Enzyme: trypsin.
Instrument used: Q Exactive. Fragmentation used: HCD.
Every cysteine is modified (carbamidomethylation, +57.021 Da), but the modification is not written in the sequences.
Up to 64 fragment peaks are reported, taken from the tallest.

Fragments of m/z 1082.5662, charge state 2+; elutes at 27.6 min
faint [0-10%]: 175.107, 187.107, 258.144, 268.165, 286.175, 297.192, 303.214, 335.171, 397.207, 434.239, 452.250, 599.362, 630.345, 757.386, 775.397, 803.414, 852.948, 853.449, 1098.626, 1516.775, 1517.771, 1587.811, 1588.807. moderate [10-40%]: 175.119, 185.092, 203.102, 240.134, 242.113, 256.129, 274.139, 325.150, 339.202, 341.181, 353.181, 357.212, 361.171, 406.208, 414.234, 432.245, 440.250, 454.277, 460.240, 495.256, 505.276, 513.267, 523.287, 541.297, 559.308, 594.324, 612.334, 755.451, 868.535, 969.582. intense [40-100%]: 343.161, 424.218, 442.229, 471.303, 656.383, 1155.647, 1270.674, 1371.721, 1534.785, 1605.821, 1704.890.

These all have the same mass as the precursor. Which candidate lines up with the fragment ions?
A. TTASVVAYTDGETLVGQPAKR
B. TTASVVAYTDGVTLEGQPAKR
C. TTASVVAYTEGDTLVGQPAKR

Answer: A

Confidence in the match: near certain
Ion assignments: 1155.647 [y11], 1605.821 [y15], 1371.721 [y13], 1534.785 [y14], 471.303 [y4], 656.383 [y6], 343.161 [b4-H2O], 442.229 [b5-H2O], 1704.890 [y16], 1270.674 [y12], 969.582 [y9], 256.129 [b3-H2O], 175.119 [y1], 755.451 [y7], 361.171 [b4], 185.092 [b2-H2O], 203.102 [b2], 541.297 [b6-H2O], 460.240 [b5], 868.535 [y8], 240.134 [int ASV-H2O], 612.334 [b7-H2O], 432.245 [a5], 357.212 [int ASVV], 559.308 [b6], 274.139 [b3], 454.277 [y4-NH3], 853.449 [y16^2+i], 1588.807 [y15-NH3], 1098.626 [y10], 1517.771 [y14-NH3], 175.107 [a2], 286.175 [int SVV], 803.414 [y15^2], 599.362 [y5], 187.107 [int SV], 258.144 [int ASV], 852.948 [y16^2], 630.345 [b7], 268.165 [int SVV-H2O], 1587.811 [y15-H2O], 303.214 [y2], 1516.775 [y14-H2O], 297.192 [int PAK], 775.397 [b8-H2O]